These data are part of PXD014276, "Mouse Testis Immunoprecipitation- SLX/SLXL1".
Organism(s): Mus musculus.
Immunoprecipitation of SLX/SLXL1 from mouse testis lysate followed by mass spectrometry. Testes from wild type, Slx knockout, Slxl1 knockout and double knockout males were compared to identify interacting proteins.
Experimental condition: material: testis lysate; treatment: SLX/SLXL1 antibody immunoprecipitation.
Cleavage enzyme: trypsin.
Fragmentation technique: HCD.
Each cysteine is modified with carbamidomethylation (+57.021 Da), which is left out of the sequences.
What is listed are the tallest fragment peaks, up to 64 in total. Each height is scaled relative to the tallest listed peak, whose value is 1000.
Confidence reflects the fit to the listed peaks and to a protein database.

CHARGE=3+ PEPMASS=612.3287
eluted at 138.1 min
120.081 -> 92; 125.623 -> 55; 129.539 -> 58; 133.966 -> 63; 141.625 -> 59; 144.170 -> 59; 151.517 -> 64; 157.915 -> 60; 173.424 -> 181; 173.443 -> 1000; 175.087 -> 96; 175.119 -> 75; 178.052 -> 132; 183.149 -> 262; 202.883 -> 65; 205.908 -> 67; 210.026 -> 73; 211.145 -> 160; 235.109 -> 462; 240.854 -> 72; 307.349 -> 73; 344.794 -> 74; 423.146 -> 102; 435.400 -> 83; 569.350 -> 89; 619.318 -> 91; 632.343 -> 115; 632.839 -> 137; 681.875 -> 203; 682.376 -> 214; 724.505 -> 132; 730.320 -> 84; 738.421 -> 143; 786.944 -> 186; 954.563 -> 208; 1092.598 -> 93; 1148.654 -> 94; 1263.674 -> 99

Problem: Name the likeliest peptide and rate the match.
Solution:
1. DFPLVDGHN[+0.9840]DLPLLLR, probability 95%

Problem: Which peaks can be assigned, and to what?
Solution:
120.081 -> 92 Imm-F; 125.623 -> 55 unknown; 129.539 -> 58 unknown; 133.966 -> 63 unknown; 141.625 -> 59 unknown; 144.170 -> 59 unknown; 151.517 -> 64 unknown; 157.915 -> 60 unknown; 173.424 -> 181 unknown; 173.443 -> 1000 unknown; 175.087 -> 96 unknown; 175.119 -> 75 y1; 178.052 -> 132 unknown; 183.149 -> 262 unknown; 202.883 -> 65 unknown; 205.908 -> 67 unknown; 210.026 -> 73 unknown; 211.145 -> 160 unknown; 235.109 -> 462 a2; 240.854 -> 72 unknown; 307.349 -> 73 unknown; 344.794 -> 74 unknown; 423.146 -> 102 unknown; 435.400 -> 83 unknown; 569.350 -> 89 unknown; 619.318 -> 91 internal PLVDGH; 632.343 -> 115 y11 2+; 632.839 -> 137 y11 2+ M+1; 681.875 -> 203 y12 2+; 682.376 -> 214 y12 2+ M+1; 724.505 -> 132 y6; 730.320 -> 84 unknown; 738.421 -> 143 y13 2+; 786.944 -> 186 y14 2+; 954.563 -> 208 y8; 1092.598 -> 93 unknown; 1148.654 -> 94 y10; 1263.674 -> 99 y11

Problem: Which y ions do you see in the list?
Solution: y1, y6, y8, y10, y11, y12, y13 and y14.

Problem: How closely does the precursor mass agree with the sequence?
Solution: The theoretical value, m/z 612.3281, yields a relative error of +1.0 ppm.

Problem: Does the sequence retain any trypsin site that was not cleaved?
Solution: The peptide contains none.